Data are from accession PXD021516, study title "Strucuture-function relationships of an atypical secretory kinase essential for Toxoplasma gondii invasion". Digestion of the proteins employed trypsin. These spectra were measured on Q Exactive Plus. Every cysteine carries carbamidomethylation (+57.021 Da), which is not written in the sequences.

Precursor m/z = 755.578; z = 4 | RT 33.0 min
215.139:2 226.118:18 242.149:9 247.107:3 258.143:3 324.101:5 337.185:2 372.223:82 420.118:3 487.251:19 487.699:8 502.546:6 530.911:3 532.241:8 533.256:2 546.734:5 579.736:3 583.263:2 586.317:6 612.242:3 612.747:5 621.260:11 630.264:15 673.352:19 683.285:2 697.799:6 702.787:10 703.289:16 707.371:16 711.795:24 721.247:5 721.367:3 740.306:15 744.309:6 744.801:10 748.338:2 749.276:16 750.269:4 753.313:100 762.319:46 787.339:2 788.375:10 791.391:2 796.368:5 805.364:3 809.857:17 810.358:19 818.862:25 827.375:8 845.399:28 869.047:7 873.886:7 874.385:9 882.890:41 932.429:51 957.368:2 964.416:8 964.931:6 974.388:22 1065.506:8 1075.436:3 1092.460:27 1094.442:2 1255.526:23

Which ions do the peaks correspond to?
ion	m/z
y3	372.223
y4	487.251
y5	586.317
y6	673.352
y7	788.375
y8	845.399
y9	932.429
y10	1092.460
y10²⁺	546.734
y11	1255.526
b6	749.276
b8	974.388
b8²⁺	487.699
b10²⁺	579.736
b11²⁺	630.264
b12²⁺	711.795
b13²⁺	762.319
b14²⁺	818.862
b15²⁺	882.890
b16²⁺	964.416
y2-NH3	258.143
y10-NH3	1075.436
y12-H2O²⁺	683.285
b8-NH3	957.368
b11-H2O²⁺	621.260
b12-H2O²⁺	702.787
b12-NH3²⁺	703.289
b13-H2O²⁺	753.313
b14-H2O²⁺	809.857
b15-H2O²⁺	873.886
b15-NH3²⁺	874.385
TL internal	215.139
PQ internal	226.118
LQ internal	242.149
YC internal	324.101
CSGD internal	420.118
b14-H2O²⁺ 13C	810.358

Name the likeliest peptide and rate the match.
CGEQHHPQPSTYTLQYCSGDSVDPQK
Confidence: almost certain, 99%